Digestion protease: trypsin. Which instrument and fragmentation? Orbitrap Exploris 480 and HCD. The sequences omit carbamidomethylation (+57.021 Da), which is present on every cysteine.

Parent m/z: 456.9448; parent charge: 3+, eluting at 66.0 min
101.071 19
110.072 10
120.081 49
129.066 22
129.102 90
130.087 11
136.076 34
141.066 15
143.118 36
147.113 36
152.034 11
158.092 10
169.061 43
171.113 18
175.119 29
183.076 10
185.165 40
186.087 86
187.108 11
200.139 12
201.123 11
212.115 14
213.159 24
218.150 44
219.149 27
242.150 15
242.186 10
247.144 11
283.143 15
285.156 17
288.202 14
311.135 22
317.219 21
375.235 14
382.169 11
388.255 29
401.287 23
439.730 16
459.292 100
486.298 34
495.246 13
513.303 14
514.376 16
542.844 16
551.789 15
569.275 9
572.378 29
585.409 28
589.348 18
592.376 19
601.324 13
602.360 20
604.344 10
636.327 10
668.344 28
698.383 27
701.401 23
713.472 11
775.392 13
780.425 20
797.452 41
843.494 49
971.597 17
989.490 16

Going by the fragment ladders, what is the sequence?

A precursor at m/z 456.9448 with charge 3+ means a neutral mass of 1367.813 Da.

y ions read from the C-terminal end; the starting point is water plus a proton (19.018):
y1 147.113: +128.095 = K
y2 218.150: +71.037 = A
y3 317.219: +99.069 = V
y4 388.255: +71.036 = A
y5 459.292: +71.037 = A
y6 572.378: +113.086 = L/I
y? 843.494: +271.116 = a gap that could be D + R
y? 971.597: +128.103 = K
The whole peptide (MH+) lies 397.22 above the last y ion, matching residues not identified by this step

b series, N-terminal end first, starting from the mass of a proton (1.007):
b2 186.087: +185.080 = a gap that could be A + N, or G + Q
b3 285.156: +99.069 = V
b? 698.383: +413.227 = residues not identified by this step
b? 797.452: +99.069 = V

The complement of y 971.597 lies 113.07 from b 285.156: L/I
The complement of y 843.494 lies 172.05 from b 698.383: a gap that could be D + G

These singly charged ions give only part of the sequence: <gap 185.080>VLK<gap 172.05>VLAAVAK. Read L as L or I.

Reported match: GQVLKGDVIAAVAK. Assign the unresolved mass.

The gap of 185.080 is GQ, calculated 185.080.
The gap of 172.05 is GD, calculated 172.048.
Calculated mass 1367.814 Da; observed 1367.813 Da.

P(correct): 99%
Annotation: 101.07 [Q immonium] | 129.10 [y1-H2O] | 130.09 [y1-NH3] | 143.12 [int AV-CO] | 147.11 [y1] | 158.09 [a2] | 169.06 [b2-NH3] | 171.11 [int AV] | 185.17 [int VL-CO] | 186.09 [b2] | 200.14 [y2-H2O] | 201.12 [y2-NH3] | 213.16 [int VL] | 218.15 [y2] | 242.15 [int AAV] | 242.19 [int LK] | 285.16 [b3] | 317.22 [y3] | 388.26 [y4] | 459.29 [y5] | 486.30 [y10++] | 542.84 [y11++] | 572.38 [y6] | 592.38 [y12++] | 698.38 [b7] | 780.43 [b8-NH3] | 797.45 [b8] | 843.49 [y9] | 971.60 [y10]